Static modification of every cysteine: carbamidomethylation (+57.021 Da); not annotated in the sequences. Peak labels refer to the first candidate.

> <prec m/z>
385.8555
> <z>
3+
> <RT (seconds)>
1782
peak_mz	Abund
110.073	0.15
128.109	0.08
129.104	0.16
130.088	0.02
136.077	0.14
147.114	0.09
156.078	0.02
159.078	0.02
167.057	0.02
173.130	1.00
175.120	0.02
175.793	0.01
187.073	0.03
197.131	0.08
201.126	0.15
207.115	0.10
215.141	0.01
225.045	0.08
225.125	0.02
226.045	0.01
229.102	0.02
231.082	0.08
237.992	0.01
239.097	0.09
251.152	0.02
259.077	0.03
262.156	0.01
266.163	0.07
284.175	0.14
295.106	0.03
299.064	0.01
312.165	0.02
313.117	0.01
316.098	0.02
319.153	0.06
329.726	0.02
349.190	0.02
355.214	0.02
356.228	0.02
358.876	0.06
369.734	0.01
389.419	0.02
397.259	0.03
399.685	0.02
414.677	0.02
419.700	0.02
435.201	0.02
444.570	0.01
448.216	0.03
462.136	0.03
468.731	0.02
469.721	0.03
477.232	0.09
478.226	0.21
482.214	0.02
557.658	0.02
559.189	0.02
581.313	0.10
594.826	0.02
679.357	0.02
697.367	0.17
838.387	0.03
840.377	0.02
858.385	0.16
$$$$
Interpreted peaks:
147.114,y1
284.175,y2
397.259,y3
858.385,y7
478.226,y8++
319.153,y8+++
201.126,b2
129.104,y1-H2O
130.088,y1-NH3
266.163,y2-H2O
312.165,y5-H2O++
840.377,y7-H2O
173.130,a2
197.131,int(VP)
251.152,int(LH)
462.136,int(CGN(deam)E)
559.189,int(PCGN(deam)E)
110.073,imm(H)
Potential peptides: {"TVPCGN(deam)ELHK": "98%"}
Elemental formula: C48H78N14O17S
Calculated monoisotopic mass: 1154.5390 Da
Precursor mass error: +4.9 ppm
Bonds covered: 5 of 9
From protein: Ras-related protein Rab-31 (RAB31, Q13636)
Protein positions: 47-56
Taxon: Homo sapiens
Order taken from the database: T1-V2, C4-E7

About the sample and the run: The analysed material came from Homo sapiens. Proteins were proteolysed with trypsin. Ion dissociation was performed by HCD.